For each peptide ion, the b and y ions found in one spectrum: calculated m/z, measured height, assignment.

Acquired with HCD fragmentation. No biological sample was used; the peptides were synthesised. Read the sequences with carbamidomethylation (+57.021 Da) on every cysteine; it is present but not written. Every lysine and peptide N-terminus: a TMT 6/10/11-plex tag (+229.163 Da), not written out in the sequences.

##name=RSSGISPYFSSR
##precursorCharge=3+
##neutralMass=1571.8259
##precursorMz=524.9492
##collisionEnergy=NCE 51
mz        intensity label
-----------------------------
175.119   999       y1
193.639   180       b1 2+
237.155   50        b2 2+
262.151   120       y2
280.671   80        b3 2+
309.182   340       b4 2+
349.183   200       y3
365.724   70        b5 2+
386.271   120       b1
409.240   190       b6 2+
457.766   70        b7 2+
496.251   380       y4
560.335   120       b3
617.357   320       b4
659.315   330       y5
730.441   60        b5
756.367   200       y6
817.473   60        b6
843.400   50        y7
$$$$

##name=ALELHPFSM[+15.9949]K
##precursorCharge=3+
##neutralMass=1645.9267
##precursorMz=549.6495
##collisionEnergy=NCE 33
mz        intensity label
-----------------------------
301.207   30        b1
305.675   30        y3 2+
376.276   80        y1
379.209   50        y4 2+
397.242   380       b5 2+
414.291   40        b2
427.736   999       y5 2+
445.768   50        b6 2+
496.265   30        y6 2+
519.303   120       b7 2+
523.311   50        y2
543.334   410       b3
552.807   60        y7 2+
562.819   30        b8 2+
610.343   240       y3
636.336   10        b9 2+
656.418   619       b4
757.412   70        y4
793.477   360       b5
854.464   140       y5
$$$$

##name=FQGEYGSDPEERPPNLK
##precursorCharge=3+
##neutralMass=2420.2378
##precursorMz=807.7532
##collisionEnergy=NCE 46
mz        intensity label
-----------------------------
302.205   20        y3 2+
350.731   130       y4 2+
376.276   769       y1
377.239   999       b1
399.258   240       y5 2+
477.308   390       y6 2+
489.360   430       y2
505.297   599       b2
541.830   180       y7 2+
562.319   420       b3
603.403   370       y3
606.351   20        y8 2+
654.877   240       y9 2+
691.361   809       b4
700.456   759       y4
797.508   779       y5
854.425   160       b5
911.446   130       b6
998.478   50        b7
1082.652  30        y7
1113.505  270       b8
1308.747  120       y9
$$$$

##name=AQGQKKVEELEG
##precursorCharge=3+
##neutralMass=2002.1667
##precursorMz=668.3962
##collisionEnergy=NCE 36
mz        intensity label
-----------------------------
205.082   91        y2
301.207   999       b1
318.166   91        y3
429.266   590       b2
486.306   409       b5 2+
614.346   227       b4
664.935   363       b6 2+
695.421   136       y8 2+
714.469   182       b7 2+
759.451   91        y9 2+
778.990   272       b8 2+
787.961   363       y10 2+
843.511   500       b9 2+
851.991   500       y11 2+
900.053   136       b10 2+
1032.578  182       y7
$$$$

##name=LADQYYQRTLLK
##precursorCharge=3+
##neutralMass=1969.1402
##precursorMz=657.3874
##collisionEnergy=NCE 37
mz        intensity label
-----------------------------
343.254   43        b1
376.276   80        y1
414.291   22        b2
430.300   5         y5 2+
489.360   63        y2
494.329   8         y6 2+
529.318   133       b3
575.861   6         y7 2+
602.444   34        y3
634.335   22        b8 2+
657.377   999       b4
684.859   6         b9 2+
703.492   59        y4
721.422   161       y9 2+
741.401   11        b10 2+
778.935   16        y10 2+
797.943   16        b11 2+
814.454   64        y11 2+
820.440   71        b5
983.504   34        b6
987.651   5         y6
1111.562  10        b7
1150.715  5         y7
$$$$

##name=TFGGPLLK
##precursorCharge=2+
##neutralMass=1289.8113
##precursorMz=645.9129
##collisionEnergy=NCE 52
mz        intensity label
-----------------------------
331.218   999       b1
376.276   789       y1
478.286   310       b2
489.360   360       y2
535.308   460       b3
592.329   729       b4
602.444   70        y3
689.382   100       b5
699.497   80        y4
756.518   30        y5
802.466   70        b6
813.540   40        y6
$$$$

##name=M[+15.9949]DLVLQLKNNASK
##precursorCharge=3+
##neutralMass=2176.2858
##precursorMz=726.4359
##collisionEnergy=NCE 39
mz        intensity label
-----------------------------
376.276   920       y1
377.206   237       b1
463.308   815       y2
492.233   526       b2
534.345   631       y3
560.348   631       y6 2+
605.317   289       b3
616.890   710       y7 2+
648.388   710       y4
680.919   710       y8 2+
708.438   500       b8 2+
737.461   999       y9 2+
762.431   999       y5
765.460   131       b9 2+
786.995   447       y10 2+
817.469   131       b5
822.481   158       b10 2+
843.538   841       y11 2+
858.000   79        b11 2+
901.051   631       y12 2+
945.528   105       b6
1119.689  210       y6
1232.773  158       y7
1360.831  79        y8
$$$$

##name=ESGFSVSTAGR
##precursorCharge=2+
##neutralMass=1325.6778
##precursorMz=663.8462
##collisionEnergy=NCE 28
mz        intensity label
-----------------------------
175.119   559       y1
232.140   60        y2
303.178   70        y3
359.213   999       b1
446.245   250       b2
491.257   160       y5
503.266   130       b3
590.326   130       y6
650.335   270       b4
677.358   230       y7
737.367   360       b5
824.426   110       y8
836.435   450       b6
923.467   260       b7
968.480   699       y10
1024.515  130       b8
1095.552  160       b9
1152.573  220       b10
$$$$